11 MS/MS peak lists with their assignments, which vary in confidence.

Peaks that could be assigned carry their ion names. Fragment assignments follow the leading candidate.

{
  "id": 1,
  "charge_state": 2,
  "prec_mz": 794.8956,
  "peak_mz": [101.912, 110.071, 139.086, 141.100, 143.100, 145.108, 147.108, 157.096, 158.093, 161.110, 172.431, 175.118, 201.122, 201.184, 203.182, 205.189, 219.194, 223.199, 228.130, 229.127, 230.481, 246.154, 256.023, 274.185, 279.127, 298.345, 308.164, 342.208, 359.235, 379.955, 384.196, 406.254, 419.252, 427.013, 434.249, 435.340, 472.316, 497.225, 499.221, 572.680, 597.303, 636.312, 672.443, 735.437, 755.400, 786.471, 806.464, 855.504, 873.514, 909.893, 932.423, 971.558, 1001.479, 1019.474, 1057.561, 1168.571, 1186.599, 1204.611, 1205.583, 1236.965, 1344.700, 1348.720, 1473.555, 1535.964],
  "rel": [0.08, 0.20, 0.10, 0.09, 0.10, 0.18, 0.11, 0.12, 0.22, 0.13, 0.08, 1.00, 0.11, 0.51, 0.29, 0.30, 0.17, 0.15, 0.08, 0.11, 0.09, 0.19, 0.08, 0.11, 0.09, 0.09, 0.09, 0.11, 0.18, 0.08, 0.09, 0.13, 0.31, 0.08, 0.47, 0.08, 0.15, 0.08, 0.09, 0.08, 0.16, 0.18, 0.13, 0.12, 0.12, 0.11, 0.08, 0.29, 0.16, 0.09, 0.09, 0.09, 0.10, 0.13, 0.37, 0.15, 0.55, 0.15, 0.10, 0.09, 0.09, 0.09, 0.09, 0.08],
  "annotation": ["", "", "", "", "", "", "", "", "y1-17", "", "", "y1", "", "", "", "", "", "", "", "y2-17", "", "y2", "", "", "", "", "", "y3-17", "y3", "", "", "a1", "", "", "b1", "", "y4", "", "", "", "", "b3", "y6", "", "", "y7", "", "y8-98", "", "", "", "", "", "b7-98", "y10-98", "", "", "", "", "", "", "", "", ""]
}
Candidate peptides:
1) [+304.2054]-ESDS[+79.9663]NLSILAR 95%

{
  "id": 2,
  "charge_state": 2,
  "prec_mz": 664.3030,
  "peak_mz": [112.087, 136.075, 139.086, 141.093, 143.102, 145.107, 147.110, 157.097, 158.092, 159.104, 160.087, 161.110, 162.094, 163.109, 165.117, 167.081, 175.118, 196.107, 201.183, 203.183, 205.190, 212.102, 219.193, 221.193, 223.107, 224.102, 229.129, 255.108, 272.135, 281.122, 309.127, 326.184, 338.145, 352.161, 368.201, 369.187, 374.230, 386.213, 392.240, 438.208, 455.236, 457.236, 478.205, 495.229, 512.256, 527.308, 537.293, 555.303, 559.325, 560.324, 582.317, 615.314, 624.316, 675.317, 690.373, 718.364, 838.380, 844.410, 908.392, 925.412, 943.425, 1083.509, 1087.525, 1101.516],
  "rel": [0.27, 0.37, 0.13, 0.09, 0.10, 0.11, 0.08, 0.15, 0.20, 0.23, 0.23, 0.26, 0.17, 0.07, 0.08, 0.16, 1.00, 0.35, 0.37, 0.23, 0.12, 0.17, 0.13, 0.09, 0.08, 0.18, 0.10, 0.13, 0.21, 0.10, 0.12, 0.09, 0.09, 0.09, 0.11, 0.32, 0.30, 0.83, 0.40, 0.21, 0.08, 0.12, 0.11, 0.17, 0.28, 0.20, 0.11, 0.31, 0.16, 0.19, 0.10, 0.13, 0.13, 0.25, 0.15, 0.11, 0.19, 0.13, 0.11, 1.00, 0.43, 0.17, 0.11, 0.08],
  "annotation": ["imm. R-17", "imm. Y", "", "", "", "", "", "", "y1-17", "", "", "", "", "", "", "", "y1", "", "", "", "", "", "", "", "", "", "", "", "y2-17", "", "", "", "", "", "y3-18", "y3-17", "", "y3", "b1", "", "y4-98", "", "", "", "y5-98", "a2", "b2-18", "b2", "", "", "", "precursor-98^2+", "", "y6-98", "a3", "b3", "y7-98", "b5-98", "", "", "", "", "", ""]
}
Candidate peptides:
1) [+304.2054]-SYYGS[+79.9663]PNR 99%

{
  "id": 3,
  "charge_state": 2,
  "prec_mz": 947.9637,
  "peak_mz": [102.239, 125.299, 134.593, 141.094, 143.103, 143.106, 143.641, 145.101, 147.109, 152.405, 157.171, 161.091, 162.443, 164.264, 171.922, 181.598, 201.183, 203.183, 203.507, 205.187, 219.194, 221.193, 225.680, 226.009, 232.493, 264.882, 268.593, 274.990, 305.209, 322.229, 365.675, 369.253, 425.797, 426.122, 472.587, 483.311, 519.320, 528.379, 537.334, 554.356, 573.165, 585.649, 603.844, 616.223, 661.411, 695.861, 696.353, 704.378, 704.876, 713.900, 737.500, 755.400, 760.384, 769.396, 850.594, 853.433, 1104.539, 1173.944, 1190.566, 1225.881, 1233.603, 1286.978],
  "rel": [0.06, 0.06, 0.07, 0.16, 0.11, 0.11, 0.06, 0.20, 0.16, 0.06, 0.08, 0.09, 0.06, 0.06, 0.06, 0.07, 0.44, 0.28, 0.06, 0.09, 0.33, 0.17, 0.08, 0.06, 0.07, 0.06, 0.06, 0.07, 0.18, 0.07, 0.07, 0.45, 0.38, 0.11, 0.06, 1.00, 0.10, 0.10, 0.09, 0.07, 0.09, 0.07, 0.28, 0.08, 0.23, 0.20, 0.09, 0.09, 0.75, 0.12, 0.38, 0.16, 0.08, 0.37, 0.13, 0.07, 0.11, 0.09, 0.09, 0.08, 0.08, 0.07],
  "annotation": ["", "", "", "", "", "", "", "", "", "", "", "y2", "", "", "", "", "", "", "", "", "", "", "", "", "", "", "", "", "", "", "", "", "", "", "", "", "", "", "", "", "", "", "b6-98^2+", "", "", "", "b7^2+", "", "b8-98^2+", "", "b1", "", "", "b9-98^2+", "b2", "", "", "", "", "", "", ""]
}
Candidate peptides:
1) [+304.2054]-K[+304.2054]LDGS[+79.9663]DSDEVAA 75%
2) [+304.2054]-K[+304.2054]LDGSDS[+79.9663]DEVAA 20%

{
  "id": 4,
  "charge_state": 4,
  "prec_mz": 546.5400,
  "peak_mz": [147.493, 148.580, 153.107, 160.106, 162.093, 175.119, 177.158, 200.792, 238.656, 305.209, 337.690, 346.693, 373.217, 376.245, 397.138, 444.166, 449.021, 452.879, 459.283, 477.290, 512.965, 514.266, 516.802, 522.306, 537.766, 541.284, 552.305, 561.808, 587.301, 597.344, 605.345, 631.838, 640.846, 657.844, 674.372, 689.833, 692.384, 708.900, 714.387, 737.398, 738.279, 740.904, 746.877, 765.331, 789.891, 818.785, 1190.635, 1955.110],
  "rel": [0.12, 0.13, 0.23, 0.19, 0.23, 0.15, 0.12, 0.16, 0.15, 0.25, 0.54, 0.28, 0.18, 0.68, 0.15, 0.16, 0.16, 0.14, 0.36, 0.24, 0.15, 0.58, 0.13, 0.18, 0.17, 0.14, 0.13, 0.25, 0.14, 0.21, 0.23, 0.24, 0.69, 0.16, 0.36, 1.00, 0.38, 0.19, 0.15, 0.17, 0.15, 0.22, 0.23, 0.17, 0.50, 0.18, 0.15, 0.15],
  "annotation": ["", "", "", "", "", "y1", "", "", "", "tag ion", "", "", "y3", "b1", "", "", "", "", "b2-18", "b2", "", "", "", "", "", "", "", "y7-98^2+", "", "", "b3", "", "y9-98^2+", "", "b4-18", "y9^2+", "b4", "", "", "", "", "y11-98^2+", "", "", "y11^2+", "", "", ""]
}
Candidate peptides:
1) [+304.2054]-ATQSLSATK[+304.2054]M[+15.9949]S[+79.9663]PTR 90%
2) [+304.2054]-ATQSLSAT[+79.9663]K[+304.2054]M[+15.9949]SPTR 10%

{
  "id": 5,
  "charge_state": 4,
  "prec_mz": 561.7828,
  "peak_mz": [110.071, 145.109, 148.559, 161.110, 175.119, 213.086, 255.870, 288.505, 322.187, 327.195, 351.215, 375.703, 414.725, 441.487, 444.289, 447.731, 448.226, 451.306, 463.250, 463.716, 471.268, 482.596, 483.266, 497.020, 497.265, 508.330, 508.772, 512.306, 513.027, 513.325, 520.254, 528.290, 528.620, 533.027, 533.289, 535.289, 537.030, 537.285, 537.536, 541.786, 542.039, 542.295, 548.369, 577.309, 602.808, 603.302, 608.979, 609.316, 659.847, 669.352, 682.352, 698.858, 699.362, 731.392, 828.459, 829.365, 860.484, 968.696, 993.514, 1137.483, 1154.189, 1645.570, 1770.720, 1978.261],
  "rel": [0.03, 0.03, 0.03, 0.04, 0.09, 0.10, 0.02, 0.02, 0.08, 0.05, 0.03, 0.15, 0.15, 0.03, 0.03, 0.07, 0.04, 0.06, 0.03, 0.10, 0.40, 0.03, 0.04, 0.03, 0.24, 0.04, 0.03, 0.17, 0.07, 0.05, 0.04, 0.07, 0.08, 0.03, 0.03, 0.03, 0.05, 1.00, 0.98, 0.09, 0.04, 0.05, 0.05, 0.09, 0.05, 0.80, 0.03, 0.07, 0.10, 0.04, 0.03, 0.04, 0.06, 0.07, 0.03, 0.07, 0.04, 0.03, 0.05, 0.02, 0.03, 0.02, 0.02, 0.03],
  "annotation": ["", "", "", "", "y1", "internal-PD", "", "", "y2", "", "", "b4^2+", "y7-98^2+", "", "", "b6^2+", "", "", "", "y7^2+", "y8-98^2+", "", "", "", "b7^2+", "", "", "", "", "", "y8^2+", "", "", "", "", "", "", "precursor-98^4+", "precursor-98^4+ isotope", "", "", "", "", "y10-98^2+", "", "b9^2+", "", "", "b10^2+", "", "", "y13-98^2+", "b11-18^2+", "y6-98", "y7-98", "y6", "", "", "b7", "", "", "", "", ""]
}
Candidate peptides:
1) [+304.2054]-SRSDGSVPDLPPSRS[+79.9663]FR 55%
2) [+304.2054]-SRSDGSVPDLPPS[+79.9663]RSFR 40%

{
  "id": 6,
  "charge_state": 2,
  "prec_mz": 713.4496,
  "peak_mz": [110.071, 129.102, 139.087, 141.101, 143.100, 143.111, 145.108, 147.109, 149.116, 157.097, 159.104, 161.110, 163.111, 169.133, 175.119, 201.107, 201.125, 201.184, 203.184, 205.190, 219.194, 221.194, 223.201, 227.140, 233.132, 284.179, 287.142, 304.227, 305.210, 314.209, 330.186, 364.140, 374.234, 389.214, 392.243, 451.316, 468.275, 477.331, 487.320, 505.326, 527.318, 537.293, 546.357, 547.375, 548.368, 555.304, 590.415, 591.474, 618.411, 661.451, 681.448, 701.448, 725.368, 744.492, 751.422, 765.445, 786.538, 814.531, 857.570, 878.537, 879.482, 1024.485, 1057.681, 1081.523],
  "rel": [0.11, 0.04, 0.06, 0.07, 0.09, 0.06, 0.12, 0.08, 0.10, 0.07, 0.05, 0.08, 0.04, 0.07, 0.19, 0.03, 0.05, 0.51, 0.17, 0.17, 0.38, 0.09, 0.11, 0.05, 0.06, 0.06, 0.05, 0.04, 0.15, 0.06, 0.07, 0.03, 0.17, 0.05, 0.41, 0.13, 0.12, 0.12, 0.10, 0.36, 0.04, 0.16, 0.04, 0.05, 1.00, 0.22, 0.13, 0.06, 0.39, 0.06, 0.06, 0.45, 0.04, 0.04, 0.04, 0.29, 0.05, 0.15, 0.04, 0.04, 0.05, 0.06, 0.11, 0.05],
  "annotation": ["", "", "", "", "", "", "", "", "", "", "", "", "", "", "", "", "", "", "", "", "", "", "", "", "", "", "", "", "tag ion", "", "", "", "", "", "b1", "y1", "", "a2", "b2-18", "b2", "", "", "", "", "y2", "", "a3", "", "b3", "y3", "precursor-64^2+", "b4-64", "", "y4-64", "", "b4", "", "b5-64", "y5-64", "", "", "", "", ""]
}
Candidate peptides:
1) [+304.2054]-SLLM[+15.9949]IPK[+304.2054] 99%

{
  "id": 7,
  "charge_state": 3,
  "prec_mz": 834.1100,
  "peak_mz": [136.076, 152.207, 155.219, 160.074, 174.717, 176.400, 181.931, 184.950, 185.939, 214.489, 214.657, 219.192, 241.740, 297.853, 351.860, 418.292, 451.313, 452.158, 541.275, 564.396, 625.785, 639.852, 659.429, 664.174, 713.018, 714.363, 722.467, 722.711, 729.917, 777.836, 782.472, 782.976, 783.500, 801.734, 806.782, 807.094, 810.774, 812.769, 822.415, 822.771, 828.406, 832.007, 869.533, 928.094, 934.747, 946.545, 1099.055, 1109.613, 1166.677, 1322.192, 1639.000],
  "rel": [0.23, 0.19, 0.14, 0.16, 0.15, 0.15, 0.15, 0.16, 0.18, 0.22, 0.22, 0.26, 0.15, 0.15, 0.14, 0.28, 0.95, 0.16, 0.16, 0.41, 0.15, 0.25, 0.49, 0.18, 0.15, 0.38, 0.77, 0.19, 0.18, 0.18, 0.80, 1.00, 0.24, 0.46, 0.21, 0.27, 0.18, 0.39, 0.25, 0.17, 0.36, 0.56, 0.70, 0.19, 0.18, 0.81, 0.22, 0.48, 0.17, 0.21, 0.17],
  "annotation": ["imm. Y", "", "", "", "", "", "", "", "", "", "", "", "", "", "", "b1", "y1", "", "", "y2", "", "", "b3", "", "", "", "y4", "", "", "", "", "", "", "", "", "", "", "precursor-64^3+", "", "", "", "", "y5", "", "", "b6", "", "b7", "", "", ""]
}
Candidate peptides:
1) [+304.2054]-IQISAEYGNM[+15.9949]GM[+15.9949]FGTIK[+304.2054] 99%

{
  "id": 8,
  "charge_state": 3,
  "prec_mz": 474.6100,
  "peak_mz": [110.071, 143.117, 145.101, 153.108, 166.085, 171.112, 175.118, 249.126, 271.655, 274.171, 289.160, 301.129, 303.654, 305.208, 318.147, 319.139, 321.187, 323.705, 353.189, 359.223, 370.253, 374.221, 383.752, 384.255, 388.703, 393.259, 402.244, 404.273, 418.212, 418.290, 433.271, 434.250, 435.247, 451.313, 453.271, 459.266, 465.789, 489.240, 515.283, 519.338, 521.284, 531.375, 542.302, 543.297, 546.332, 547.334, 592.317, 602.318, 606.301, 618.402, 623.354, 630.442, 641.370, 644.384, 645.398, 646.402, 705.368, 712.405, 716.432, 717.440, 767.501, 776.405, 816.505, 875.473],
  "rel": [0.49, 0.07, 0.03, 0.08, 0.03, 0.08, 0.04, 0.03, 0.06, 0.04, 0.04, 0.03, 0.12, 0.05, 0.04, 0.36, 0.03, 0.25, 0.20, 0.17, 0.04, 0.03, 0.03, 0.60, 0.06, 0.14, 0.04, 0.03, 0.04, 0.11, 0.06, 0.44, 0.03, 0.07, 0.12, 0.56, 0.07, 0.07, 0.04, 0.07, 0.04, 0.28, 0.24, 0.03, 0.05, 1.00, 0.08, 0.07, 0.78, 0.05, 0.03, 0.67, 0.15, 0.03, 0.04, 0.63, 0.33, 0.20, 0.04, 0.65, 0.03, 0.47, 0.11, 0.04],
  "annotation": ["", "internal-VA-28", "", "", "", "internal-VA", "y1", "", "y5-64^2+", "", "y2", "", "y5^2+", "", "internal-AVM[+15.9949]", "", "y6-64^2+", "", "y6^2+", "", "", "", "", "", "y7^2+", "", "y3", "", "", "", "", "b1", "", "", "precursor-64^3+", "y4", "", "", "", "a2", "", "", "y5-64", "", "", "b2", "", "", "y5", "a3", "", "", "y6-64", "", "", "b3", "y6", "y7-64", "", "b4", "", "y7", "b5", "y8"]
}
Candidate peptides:
1) [+304.2054]-ELVAVM[+15.9949]GLNR 99%

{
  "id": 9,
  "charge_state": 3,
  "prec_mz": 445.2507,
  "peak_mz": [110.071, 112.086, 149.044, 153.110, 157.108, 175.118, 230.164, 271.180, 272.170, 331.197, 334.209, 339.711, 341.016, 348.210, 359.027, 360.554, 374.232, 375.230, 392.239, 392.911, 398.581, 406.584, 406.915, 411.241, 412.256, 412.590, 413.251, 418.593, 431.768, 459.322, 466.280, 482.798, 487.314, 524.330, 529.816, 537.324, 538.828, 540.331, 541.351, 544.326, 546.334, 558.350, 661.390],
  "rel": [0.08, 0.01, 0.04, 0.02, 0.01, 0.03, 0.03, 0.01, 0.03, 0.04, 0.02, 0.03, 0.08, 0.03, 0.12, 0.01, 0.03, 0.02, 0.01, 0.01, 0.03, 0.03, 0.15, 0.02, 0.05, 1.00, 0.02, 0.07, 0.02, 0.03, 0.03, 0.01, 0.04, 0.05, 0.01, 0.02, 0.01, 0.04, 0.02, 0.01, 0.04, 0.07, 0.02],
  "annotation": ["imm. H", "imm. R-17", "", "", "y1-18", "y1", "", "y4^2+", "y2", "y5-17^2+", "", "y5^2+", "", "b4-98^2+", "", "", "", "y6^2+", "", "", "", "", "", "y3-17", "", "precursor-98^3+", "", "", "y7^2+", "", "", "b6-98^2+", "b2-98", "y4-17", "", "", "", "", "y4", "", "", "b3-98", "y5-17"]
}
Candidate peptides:
1) [+304.2054]-S[+79.9663]IAHLRPR 99%

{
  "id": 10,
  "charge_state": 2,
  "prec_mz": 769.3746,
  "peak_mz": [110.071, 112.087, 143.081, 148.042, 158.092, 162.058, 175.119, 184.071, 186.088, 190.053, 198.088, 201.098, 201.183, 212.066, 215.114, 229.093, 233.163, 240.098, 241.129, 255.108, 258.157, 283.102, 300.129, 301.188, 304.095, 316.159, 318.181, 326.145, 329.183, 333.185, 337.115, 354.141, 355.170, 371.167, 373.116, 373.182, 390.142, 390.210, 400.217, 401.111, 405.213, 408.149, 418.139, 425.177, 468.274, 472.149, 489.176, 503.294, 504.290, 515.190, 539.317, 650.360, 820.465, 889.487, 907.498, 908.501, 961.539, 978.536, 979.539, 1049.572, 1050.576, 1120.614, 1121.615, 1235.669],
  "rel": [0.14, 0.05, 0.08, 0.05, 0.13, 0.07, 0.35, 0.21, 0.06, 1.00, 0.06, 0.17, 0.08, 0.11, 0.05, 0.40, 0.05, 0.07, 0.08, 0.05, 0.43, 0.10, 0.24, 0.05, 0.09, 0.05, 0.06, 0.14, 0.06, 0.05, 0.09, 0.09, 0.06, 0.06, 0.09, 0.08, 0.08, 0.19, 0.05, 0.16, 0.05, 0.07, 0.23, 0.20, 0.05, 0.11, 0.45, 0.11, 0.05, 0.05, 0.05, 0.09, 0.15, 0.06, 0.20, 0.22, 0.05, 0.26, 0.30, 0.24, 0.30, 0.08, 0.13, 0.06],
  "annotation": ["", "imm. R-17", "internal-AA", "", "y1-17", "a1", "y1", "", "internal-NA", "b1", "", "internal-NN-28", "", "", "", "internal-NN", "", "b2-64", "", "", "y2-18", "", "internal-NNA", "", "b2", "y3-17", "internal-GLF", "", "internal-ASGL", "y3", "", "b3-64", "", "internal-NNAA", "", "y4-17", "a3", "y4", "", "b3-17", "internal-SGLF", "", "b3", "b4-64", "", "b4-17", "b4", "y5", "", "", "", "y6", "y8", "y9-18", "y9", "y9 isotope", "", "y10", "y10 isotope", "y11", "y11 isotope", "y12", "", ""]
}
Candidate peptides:
1) [+42.0106]-M[+15.9949]NNAAASGLFLGGTR 99%

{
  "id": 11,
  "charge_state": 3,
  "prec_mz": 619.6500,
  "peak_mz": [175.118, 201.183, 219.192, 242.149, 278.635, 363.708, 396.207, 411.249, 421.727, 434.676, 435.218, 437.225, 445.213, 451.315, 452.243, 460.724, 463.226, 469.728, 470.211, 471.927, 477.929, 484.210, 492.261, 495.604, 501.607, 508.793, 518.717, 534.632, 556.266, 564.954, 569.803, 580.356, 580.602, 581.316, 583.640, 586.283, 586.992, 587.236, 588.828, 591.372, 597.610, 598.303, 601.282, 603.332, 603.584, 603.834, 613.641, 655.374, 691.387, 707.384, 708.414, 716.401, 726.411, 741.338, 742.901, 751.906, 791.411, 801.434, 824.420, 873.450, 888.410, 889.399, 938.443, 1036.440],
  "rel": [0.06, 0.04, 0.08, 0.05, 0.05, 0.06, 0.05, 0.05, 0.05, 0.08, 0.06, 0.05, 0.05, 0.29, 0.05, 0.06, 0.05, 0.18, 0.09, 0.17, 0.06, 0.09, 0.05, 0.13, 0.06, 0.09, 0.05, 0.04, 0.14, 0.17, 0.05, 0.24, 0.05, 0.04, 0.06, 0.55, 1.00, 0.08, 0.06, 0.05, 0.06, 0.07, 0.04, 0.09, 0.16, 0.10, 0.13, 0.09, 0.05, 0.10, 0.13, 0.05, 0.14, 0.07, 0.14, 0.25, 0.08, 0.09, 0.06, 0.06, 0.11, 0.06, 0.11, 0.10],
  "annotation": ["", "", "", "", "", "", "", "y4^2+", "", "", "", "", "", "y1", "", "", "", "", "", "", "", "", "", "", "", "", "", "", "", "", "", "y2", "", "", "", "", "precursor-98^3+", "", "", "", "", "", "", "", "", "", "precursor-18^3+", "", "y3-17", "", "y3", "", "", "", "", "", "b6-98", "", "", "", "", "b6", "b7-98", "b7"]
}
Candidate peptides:
1) [+304.2054]-SAS[+79.9663]TTGM[+15.9949]LQEK[+304.2054] 40%
2) [+304.2054]-SAST[+79.9663]TGM[+15.9949]LQEK[+304.2054] 30%
3) [+304.2054]-SASTT[+79.9663]GM[+15.9949]LQEK[+304.2054] 15%
4) [+304.2054]-S[+79.9663]ASTTGM[+15.9949]LQEK[+304.2054] 10%

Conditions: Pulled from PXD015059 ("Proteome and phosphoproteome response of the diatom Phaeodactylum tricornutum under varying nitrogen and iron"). The sample originates from Phaeodactylum tricornutum. The enzyme used for digestion was trypsin. MS/MS acquired on LTQ Orbitrap Velos.